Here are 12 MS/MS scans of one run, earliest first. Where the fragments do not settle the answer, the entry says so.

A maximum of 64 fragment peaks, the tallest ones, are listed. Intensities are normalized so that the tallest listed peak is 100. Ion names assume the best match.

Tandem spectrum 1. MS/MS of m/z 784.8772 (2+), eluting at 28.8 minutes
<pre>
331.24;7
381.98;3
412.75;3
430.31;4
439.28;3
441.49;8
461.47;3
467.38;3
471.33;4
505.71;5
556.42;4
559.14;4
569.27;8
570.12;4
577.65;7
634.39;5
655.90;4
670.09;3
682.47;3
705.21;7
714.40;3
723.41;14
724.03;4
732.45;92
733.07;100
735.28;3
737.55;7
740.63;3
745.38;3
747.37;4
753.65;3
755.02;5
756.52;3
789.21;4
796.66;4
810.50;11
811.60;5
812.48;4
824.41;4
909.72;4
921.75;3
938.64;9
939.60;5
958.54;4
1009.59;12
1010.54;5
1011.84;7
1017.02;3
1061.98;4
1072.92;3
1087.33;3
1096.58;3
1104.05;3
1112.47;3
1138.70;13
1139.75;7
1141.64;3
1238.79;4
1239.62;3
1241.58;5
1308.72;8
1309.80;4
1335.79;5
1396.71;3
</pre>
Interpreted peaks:
- 441.49: y3
- 569.27: y4
- 682.47: y5
- 753.65: y6
- 810.50: y7
- 1238.79: y11
- 331.24: b3
- 430.31: b4
- 570.12: y4 isotope
- 811.60: y7 isotope
Candidate sequences:
  C(+57.02)VAVEAQ(+0.98)GAIQEHR [85%]
Matched intensity: 11%; Bond coverage: 7 of 13

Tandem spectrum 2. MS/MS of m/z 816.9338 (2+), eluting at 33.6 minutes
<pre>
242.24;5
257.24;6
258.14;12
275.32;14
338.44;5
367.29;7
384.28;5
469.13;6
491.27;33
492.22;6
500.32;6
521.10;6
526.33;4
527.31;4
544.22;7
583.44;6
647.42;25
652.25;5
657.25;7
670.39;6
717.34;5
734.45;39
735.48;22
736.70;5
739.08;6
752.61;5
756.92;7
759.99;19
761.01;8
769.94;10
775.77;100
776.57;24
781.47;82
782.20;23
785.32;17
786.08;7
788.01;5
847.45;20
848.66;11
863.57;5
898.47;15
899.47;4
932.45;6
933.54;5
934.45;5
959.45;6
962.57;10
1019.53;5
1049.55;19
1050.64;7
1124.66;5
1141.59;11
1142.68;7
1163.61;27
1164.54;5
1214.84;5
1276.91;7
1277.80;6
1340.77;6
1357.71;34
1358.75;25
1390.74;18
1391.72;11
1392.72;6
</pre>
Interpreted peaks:
- 275.32: y2
- 491.27: y4
- 647.42: y6
- 734.45: y7
- 847.45: y8
- 962.57: y9
- 1049.55: y10
- 1163.61: y11
- 1390.74: y13
- 759.99: y14^2
- 242.24: b2
- 583.44: b5
- 670.39: b6
- 785.32: b7
- 898.47: b8
- 1141.59: b11
- 1357.71: b13
- 257.24: y2-18
- 258.14: y2-17
- 717.34: y7-17
- 1124.66: b11-17
- 1340.77: b13-17
- 492.22: y4 isotope
- 735.48: y7 isotope
- 899.47: b8 isotope
- 1050.64: y10 isotope
- 1142.68: b11 isotope
- 1164.54: y11 isotope
- 1358.75: b13 isotope
- 1391.72: y13 isotope
Candidate sequences:
  LKNLNSDISGVTDQK as its M+1 isotope [99%]
Matched intensity: 51%; Bond coverage: 10 of 14

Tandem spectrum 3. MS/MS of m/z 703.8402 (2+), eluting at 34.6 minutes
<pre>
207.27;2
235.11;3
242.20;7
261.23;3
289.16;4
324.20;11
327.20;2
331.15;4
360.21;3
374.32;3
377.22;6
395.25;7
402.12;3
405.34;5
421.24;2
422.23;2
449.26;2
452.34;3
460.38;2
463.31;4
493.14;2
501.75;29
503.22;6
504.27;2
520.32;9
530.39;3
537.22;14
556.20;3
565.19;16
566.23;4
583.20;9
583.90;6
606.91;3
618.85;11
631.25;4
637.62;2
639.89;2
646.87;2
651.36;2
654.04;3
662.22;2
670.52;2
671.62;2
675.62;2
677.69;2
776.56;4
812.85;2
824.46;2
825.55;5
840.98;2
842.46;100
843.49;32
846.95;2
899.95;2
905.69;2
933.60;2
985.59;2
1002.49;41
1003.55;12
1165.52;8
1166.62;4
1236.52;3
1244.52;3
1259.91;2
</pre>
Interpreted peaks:
- 374.32: y3
- 503.22: y4
- 631.25: y5
- 842.46: y7
- 1002.49: y8
- 501.75: y8^2
- 1165.52: y9
- 583.20: y9^2
- 1236.52: y10
- 618.85: y10^2
- 405.34: b4
- 565.19: b5
- 662.22: b6
- 776.56: b7
- 824.46: y7-18
- 825.55: y7-17
- 985.59: y8-17
- 377.22: a4
- 537.22: a5
- 504.27: y4 isotope
- 566.23: b5 isotope
- 843.49: y7 isotope
- 1003.55: y8 isotope
- 1166.62: y9 isotope
Candidate sequences:
  GIAYC(+57.02)PNQENLK [99%]
Matched intensity: 72%; Bond coverage: 8 of 11; Peptide ends: one end was not made by the enzyme

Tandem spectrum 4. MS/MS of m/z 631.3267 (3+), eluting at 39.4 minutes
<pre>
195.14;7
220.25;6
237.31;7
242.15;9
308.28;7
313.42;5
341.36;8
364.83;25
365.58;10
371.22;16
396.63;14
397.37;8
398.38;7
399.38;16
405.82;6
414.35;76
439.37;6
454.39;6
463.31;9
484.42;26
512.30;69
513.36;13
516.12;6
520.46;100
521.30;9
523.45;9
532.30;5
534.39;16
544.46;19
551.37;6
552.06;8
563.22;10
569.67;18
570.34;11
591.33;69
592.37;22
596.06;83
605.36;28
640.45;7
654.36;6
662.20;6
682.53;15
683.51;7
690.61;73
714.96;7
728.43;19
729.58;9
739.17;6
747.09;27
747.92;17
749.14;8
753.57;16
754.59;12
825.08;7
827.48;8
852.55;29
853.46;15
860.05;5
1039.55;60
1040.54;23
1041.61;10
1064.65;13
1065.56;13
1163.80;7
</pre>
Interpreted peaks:
- 463.31: y3
- 534.39: y4
- 591.33: y5
- 728.43: y6
- 364.83: y6^2
- 827.48: y7
- 414.35: y7^2
- 1039.55: y9
- 520.46: y9^2
- 605.36: y11^2
- 662.20: y12^2
- 690.61: y13^2
- 747.09: y14^2
- 563.22: y16^3
- 399.38: b4
- 512.30: b5
- 682.53: b7
- 753.57: b8
- 852.55: b9
- 1064.65: b11
- 1163.80: b12
- 714.96: b15^2
- 551.37: b6-18
- 371.22: a4
- 513.36: b5 isotope
- 592.37: y5 isotope
- 683.51: b7 isotope
- 729.58: y6 isotope
- 853.46: b9 isotope
- 1040.54: y9 isotope
Candidate sequences:
  GFGHIGIAVPDVHGAC(+57.02)KR as its M+1 isotope [90%]
Matched intensity: 67%; Bond coverage: 12 of 17

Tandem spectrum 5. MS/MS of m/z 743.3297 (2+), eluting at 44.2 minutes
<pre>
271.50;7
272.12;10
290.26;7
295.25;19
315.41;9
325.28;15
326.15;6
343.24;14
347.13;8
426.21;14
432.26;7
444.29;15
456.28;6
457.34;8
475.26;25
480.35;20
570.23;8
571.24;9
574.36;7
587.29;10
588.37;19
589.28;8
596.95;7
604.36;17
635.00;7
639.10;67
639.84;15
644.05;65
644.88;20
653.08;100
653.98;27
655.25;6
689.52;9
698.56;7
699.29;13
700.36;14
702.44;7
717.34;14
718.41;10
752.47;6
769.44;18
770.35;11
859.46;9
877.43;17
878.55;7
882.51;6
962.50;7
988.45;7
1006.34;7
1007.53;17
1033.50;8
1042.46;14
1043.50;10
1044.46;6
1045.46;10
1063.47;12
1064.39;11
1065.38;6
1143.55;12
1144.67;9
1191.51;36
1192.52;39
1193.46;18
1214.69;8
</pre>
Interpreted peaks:
- 295.25: y2
- 480.35: y4
- 769.44: y6
- 882.51: y7
- 1042.46: y8
- 1143.55: y9
- 1214.69: y10
- 272.12: b2
- 343.24: b3
- 444.29: b4
- 604.36: b5
- 717.34: b6
- 877.43: b7
- 1006.34: b8
- 1063.47: b9
- 1191.51: b10
- 653.08: b11^2
- 752.47: y6-17
- 325.28: b3-18
- 426.21: b4-18
- 587.29: b5-17
- 699.29: b6-18
- 700.36: b6-17
- 859.46: b7-18
- 988.45: b8-18
- 1045.46: b9-18
- 644.05: b11-18^2
- 770.35: y6 isotope
- 878.55: b7 isotope
- 1043.50: y8 isotope
- 1144.67: y9 isotope
Candidate sequences:
  C(+39.99)KATC(+57.02)LC(+57.02)EGKIY [75%]

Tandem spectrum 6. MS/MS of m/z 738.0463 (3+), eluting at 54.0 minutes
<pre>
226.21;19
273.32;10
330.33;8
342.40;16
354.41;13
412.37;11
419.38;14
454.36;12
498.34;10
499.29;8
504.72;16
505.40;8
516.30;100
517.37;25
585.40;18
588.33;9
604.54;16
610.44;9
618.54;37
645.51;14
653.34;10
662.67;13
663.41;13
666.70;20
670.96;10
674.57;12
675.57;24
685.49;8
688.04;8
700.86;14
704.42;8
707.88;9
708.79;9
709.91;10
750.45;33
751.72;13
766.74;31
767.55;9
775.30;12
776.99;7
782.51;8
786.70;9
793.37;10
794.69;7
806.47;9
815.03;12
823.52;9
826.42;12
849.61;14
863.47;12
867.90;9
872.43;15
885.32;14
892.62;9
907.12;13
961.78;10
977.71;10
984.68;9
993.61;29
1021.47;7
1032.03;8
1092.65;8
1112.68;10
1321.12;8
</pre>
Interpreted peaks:
- 419.38: y4
- 516.30: y5
- 663.41: y6
- 750.45: y7
- 863.47: y8
- 977.71: y9
- 1092.65: y10
- 993.61: y18^2
- 342.40: b3
- 585.40: b5
- 892.62: b8
- 618.54: b11^2
- 675.57: b12^2
- 961.78: b17^2
- 498.34: y5-18
- 776.99: y14-18^2
- 984.68: y18-18^2
- 766.74: b14-18^2
- 517.37: y5 isotope
Candidate sequences:
  IIDKN(+0.98)GIHDLDNISFPKQGS [80%]

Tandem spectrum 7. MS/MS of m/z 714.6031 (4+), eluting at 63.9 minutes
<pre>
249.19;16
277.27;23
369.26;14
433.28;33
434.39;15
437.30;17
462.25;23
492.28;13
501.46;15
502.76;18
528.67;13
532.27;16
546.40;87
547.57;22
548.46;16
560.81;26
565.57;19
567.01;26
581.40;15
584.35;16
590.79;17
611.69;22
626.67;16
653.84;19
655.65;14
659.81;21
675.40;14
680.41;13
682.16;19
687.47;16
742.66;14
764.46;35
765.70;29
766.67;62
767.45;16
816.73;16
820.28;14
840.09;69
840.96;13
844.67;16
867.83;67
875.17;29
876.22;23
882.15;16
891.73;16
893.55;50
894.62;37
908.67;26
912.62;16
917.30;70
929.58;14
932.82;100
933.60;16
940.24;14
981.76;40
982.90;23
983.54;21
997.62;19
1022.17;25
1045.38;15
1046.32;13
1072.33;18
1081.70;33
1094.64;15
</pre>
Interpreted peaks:
- 433.28: y4
- 546.40: y5
- 764.46: y7
- 893.55: y8
- 437.30: b4
- 581.40: b10^2
- 766.67: b14^2
- 867.83: b16^2
- 917.30: b17^2
- 981.76: b18^2
- 1081.70: b20^2
- 675.40: y6-18
- 547.57: y5 isotope
Candidate sequences:
  EHGLIFM(+15.99)ETSAKTASNVEEAFINTAK as its M+1 isotope [50%]
  EHGLIFM(+15.99)ETSAKTASN(+0.98)VEEAFINTAK [50%]
The extra dalton could be deamidation or an isotope peak.

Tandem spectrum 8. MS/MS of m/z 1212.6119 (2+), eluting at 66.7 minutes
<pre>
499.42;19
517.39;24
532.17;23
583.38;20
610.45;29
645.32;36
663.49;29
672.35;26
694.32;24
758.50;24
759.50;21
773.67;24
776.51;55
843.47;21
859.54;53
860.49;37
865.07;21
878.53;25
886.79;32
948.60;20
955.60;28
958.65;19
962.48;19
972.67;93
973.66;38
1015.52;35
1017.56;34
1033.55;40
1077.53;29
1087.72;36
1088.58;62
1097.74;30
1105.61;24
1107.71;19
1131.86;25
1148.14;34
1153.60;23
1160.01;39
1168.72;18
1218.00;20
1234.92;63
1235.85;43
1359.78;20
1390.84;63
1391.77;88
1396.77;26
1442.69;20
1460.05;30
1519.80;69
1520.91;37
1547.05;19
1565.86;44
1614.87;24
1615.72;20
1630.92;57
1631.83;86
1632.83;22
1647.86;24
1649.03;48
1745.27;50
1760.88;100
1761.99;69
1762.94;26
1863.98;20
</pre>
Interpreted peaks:
- 859.54: y8
- 972.67: y9
- 1087.72: y10
- 1234.92: y11
- 1390.84: y13
- 1519.80: y14
- 1647.86: y15
- 1760.88: y16
- 663.49: b5
- 776.51: b6
- 1033.55: b8
- 955.60: y9-17
- 517.39: b4-18
- 645.32: b5-18
- 758.50: b6-18
- 1015.52: b8-18
- 860.49: y8 isotope
- 973.66: y9 isotope
- 1235.85: y11 isotope
- 1520.91: y14 isotope
- 1761.99: y16 isotope
Candidate sequences:
  EIYEKIQEGVFDINNEANGIK as its M+1 isotope [50%]
  EIYEKIQEGVFDINNEAN(+0.98)GIK [35%]
The extra dalton could be deamidation or an isotope peak.

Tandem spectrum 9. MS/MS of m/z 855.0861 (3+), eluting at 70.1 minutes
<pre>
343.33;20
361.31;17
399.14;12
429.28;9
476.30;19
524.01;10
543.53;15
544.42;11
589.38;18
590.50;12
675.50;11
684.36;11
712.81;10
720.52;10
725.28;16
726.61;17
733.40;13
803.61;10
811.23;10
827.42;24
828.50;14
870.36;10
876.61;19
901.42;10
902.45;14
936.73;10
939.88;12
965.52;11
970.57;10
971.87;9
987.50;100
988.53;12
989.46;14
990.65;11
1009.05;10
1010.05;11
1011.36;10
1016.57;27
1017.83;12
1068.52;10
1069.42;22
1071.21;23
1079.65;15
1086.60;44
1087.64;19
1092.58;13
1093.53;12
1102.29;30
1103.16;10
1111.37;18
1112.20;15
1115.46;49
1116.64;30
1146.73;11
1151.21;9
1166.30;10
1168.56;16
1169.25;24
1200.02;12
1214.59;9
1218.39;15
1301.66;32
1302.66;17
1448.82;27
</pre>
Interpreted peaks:
- 361.31: y3
- 476.30: y4
- 589.38: y5
- 726.61: y6
- 827.42: y7
- 987.50: y8
- 1086.60: y9
- 1214.59: y10
- 1301.66: y11
- 1448.82: y12
- 725.28: y12^2
- 1011.36: y18^2
- 1111.37: y20^2
- 1168.56: y21^2
- 1218.39: y22^2
- 343.33: b3
- 901.42: b9
- 1016.57: b10
- 1115.46: b11
- 675.50: b13^2
- 970.57: y8-17
- 1068.52: y9-18
- 1102.29: b20^2 or y20-18^2
- 828.50: y7 isotope
- 988.53: y8 isotope
- 1087.64: y9 isotope
- 1116.64: b11 isotope
- 1302.66: y11 isotope
Candidate sequences:
  KVN(+0.98)AEGSVDDVFSQVC(+57.02)THLDTLK [70%]

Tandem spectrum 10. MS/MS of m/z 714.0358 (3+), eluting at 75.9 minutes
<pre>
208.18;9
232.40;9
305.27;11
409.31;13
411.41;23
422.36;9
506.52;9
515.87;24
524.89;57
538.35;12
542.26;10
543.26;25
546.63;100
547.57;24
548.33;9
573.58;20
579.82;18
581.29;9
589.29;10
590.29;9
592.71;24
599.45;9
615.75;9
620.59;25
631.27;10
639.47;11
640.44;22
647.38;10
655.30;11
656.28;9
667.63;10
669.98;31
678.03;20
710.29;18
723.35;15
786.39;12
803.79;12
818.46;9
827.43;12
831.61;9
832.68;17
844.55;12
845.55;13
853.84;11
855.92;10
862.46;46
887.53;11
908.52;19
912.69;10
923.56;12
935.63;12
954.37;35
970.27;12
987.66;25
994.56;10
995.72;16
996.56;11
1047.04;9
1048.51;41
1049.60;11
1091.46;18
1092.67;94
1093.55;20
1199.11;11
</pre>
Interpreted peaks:
- 305.27: y3
- 832.68: y7
- 995.72: y8
- 1092.67: y9
- 546.63: y9^2
- 1048.51: b9
- 524.89: b9^2
- 655.30: b11^2
- 954.37: b16^2
- 844.55: b8-18
- 845.55: b8-17
- 573.58: b10^2 or b5
- 996.56: y8 isotope
- 1049.60: b9 isotope
- 1093.55: y9 isotope
Candidate sequences:
  RPGVYTSTWPYLN(+0.98)WIASK [70%]
  RPGVYTSTWPYLNWIASK as its M+1 isotope [5%]
The extra dalton could be deamidation or an isotope peak.

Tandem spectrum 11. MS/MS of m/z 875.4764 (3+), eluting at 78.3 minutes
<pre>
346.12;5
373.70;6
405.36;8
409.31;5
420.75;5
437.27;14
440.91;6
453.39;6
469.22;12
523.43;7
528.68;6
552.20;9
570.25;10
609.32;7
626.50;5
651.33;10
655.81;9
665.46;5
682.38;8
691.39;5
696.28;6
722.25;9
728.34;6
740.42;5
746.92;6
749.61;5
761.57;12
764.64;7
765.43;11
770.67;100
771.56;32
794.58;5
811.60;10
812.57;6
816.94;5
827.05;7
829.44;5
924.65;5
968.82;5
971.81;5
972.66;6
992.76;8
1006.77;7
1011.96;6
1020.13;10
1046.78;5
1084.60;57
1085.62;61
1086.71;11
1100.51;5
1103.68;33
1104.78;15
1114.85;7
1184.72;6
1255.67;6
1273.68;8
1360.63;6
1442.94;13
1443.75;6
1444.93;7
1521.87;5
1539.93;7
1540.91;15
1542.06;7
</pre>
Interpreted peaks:
- 523.43: y4
- 651.33: y5
- 764.64: y6
- 1006.77: y8
- 1103.68: y9
- 1442.94: y12
- 722.25: y12^2
- 1539.93: y13
- 770.67: y13^2
- 827.05: y14^2
- 570.25: b5
- 811.60: b7
- 1084.60: b9
- 1085.62: y9-18
- 1521.87: y13-18
- 812.57: b7 isotope
- 1086.71: y9-18 isotope
- 1104.78: y9 isotope
- 1443.75: y12 isotope
Candidate sequences:
  PQTDKQIC(+57.02)IPPELPELLKQFTK as its M+1 isotope [95%]
Matched intensity: 53%; Bond coverage: 10 of 21

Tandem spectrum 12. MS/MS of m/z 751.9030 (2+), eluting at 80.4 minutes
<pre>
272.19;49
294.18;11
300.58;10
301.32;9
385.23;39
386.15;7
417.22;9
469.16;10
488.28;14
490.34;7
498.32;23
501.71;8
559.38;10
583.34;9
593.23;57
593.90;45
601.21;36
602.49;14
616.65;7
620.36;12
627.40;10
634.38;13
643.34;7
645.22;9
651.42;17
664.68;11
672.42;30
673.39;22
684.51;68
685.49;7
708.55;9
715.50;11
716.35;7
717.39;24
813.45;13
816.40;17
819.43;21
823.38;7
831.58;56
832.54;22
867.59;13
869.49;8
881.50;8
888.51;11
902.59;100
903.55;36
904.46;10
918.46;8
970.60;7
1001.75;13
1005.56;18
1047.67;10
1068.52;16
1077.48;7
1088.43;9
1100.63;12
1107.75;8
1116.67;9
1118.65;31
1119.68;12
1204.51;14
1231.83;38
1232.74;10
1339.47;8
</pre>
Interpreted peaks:
- 385.23: y3
- 498.32: y4
- 627.40: y5
- 684.51: y6
- 831.58: y7
- 902.59: y8
- 1001.75: y9
- 501.71: y9^2
- 602.49: y10^2
- 601.21: b5
- 672.42: b6
- 819.43: b7
- 1005.56: b9
- 1118.65: b10
- 1231.83: b11
- 583.34: b5-18
- 1100.63: b10-18
- 272.19: a3 or y2
- 386.15: y3 isotope
- 685.49: y6 isotope
- 832.54: y7 isotope
- 903.55: y8 isotope
- 1119.68: b10 isotope
- 1232.74: b11 isotope
Candidate sequences:
  AIDW(+15.99)VAFGEIIPR [85%]
Matched intensity: 56%; Bond coverage: 9 of 12

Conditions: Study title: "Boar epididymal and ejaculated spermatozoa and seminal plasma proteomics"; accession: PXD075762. The sample was obtained from Sus scrofa domesticus. Sample details: strain: Pietrain; material: epididymal spermatozoa; health: mature fertile; fraction: gel band 14; extract: SDS extraction, SDS-PAGE in-gel tryptic digest. Digestion was done with trypsin. Instrument: LTQ Orbitrap Velos (fragmentation by CID). The fragment scans are low resolution (about ±0.5 m/z).